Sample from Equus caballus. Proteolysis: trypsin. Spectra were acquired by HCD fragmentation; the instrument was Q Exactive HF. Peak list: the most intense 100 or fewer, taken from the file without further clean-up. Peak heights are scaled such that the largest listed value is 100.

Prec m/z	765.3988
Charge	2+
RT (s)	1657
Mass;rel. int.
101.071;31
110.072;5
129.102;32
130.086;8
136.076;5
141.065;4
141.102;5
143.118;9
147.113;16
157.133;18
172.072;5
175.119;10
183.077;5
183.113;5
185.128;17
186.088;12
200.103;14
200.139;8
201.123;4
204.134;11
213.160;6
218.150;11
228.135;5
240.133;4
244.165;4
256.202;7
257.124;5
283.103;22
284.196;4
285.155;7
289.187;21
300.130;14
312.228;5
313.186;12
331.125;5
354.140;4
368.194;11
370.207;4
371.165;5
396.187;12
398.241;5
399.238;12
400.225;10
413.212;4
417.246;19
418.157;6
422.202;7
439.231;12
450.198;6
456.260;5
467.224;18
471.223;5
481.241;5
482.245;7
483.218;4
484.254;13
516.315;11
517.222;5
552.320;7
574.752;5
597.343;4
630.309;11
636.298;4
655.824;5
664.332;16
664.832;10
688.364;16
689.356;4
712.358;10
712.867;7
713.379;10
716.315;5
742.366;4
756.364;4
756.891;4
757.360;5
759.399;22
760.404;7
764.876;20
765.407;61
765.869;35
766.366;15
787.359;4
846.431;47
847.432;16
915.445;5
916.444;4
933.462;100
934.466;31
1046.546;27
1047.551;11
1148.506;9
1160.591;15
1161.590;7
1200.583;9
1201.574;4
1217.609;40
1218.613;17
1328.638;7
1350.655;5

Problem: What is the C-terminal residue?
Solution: Lysine, written K.

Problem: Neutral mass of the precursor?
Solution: The calculation (m/z − 1.00728) × 2 returns 1528.783 Da.

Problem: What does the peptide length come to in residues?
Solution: 15 residues.

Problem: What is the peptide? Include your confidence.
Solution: IAQGNLSSAD(cam)VQAAK (probable)

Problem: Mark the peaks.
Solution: 147.11 = y1 | 218.15 = y2 | 289.19 = y3 | 417.25 = y4 | 516.32 = y5 | 688.36 = y6 | 759.40 = y7 | 846.43 = y8 | 933.46 = y9 | 1046.55 = y10 | 1160.59 = y11 | 1217.61 = y12 | 185.13 = b2 | 313.19 = b3 | 370.21 = b4 | 484.25 = b5 | 129.10 = y1-H2O | 130.09 = y1-NH3 | 200.14 = y2-H2O | 201.12 = y2-NH3 | 742.37 = y7-NH3 | 915.45 = y9-H2O | 1200.58 = y12-NH3 | 1328.64 = y13-NH3 | 664.33 = y13-H2O^2 | 467.22 = b5-NH3 | 157.13 = a2 | 756.89 = parent-NH3^2 | 172.07 = int(GN) | 186.09 = int(QG) | 200.10 = int(AQ) | 228.14 = int(NL) | 257.12 = int(AQG) | 285.16 = int(GNL) | 300.13 = int(QGN) | 331.13 = int(SAD(cam)) | 371.17 = int(AQGN) | 413.21 = int(QGNL) | 418.16 = int(SSAD(cam)) | 471.22 = int(AD(cam)VQ) | 101.07 = Imm-Q | 664.83 = y13-H2O^2 iso1 | 760.40 = y7 iso1 | 847.43 = y8 iso1 | 916.44 = y9-H2O iso1 | 934.47 = y9 iso1 | 1047.55 = y10 iso1 | 1161.59 = y11 iso1 | 1218.61 = y12 iso1

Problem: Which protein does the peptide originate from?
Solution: Ubiquinol-cytochrome c reductase core protein 2 (UQCRC2, A0A3Q2HD59), residues 361 to 375 (shared; other genes: 1).

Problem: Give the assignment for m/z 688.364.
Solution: The signal at m/z 688.364 is annotated y6: the last 6 residues (DVQAAK), charge 1+.

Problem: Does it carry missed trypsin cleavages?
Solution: No.